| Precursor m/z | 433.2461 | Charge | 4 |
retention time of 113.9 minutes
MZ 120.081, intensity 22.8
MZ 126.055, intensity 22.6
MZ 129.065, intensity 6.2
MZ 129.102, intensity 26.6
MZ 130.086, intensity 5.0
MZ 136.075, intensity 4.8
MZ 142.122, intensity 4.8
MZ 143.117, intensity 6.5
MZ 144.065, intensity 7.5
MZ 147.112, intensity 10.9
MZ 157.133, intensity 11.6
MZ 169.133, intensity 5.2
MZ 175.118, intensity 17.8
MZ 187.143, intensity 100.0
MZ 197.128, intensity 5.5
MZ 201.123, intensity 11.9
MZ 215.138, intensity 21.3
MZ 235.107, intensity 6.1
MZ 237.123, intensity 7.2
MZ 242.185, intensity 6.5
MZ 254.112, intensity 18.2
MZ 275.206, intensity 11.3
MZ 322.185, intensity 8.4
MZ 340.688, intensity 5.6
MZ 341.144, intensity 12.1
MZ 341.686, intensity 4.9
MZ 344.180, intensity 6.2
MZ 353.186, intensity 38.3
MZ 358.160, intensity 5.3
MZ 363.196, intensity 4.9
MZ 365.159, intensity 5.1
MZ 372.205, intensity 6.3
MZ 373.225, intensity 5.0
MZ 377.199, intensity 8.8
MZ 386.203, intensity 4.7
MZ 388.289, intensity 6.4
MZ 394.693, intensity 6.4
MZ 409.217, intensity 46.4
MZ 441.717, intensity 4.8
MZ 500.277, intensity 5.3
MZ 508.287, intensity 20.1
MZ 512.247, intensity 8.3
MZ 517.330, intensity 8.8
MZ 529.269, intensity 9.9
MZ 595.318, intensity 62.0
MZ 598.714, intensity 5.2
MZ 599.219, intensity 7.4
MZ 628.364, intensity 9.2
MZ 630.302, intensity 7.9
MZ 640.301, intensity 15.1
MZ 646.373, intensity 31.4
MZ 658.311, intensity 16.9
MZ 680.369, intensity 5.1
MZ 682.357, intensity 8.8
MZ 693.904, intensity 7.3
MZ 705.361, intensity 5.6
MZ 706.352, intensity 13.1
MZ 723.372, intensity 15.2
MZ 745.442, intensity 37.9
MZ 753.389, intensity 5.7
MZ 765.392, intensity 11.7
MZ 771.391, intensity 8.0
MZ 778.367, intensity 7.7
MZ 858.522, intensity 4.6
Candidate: TLESK[+57.0215]QQIVEELKK
Estimated confidence: 70%
Alternative assignments: another sequence or form 30%
Precursor neutral mass: 1728.955 Da
Labelled peaks:
m/z 129.102: y1-H2O
m/z 130.086: y1-NH3
m/z 147.112: y1
m/z 187.143: a2
m/z 197.128: b2-H2O
m/z 215.138: b2
m/z 275.206: y2
m/z 344.180: b3
m/z 358.160: internal-VEE
m/z 373.225: y6 2+
m/z 388.289: y3
m/z 517.330: y4
m/z 529.269: internal-SK[+57.0215]QQ
m/z 628.364: y5-H2O
m/z 646.373: y5
m/z 745.442: y6
m/z 858.522: y7

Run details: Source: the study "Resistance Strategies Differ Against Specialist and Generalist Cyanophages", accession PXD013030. Sample conditions: organism: Synechococcus; treatment: cyanophage infection. Peptides were generated by digestion with trypsin. Which instrument and fragmentation? Q Exactive and HCD.